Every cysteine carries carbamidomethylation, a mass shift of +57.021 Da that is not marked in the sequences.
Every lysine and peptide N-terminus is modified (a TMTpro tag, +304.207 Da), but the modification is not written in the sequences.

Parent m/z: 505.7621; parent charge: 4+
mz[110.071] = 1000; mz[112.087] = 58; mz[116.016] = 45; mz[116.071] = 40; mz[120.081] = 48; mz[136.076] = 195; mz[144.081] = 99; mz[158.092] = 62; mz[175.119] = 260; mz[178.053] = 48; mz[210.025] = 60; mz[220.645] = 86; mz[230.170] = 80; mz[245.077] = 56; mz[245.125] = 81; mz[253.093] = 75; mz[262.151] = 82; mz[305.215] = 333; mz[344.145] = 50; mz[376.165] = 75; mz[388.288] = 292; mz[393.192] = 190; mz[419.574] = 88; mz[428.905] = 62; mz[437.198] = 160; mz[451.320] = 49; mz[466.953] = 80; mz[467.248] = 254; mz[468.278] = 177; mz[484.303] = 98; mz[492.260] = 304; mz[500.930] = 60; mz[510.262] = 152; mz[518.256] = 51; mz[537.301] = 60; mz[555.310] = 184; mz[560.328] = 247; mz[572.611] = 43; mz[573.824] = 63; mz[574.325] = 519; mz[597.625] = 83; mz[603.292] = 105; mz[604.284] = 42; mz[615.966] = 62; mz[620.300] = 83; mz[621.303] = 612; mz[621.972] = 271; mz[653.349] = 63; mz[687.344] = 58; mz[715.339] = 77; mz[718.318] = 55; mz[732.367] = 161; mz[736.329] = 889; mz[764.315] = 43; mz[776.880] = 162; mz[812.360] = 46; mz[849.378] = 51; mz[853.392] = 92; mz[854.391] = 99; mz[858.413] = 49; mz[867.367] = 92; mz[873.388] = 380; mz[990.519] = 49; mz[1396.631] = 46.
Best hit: YSCKHDEVMSR [0.99]
Formula: C73[13C]14H140N20[15N]4O26S2 | Monoisotopic mass: 2019.0163 Da | Precursor mass error: +1.5 ppm | Matched intensity: 71% | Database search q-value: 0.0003 | Observed mass: 2019.019 Da
Ions assigned:
110.07  imm(H)
112.09  imm(R-NH3)
136.08  imm(Y)
158.09  y1-NH3
175.12  y1
245.08  int. DE
245.13  y2-NH3
253.09  int. HD
262.15  y2
305.22  intact tag
344.15  int. DEV
376.17  y3-NH3
393.19  y3
428.91  b5^3+
437.20  y7^2+
467.25  b6^3+
468.28  b1
492.26  y4
510.26  b7^3+
518.26  y10^3+
537.30  b2-H2O
555.31  b2
574.33  b4^2+
603.29  y5-H2O
621.30  y5
653.35  y8^2+
687.34  a3
715.34  b3
718.32  y6-H2O
736.33  y6
776.88  y10^2+
873.39  y7

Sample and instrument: The study covers Acyrthosiphon pisum and Mus musculus. Recorded for this sample: material: tissue membrane protein fraction (pooled TMT mix of six tissues); tmt channels: kidney, heart, brain, liver, brown adipose tissue, white adipose tissue (2 replicates each), tissue mixture; extract: SDC-ACE enriched de-palmitoylated peptides; method: TMTpro labelling, high pH RP fractionation, Orbitrap Exploris 480, HCD; fraction: high pH fraction 05. Proteolysis was carried out with trypsin. Note that fragmentation was by HCD.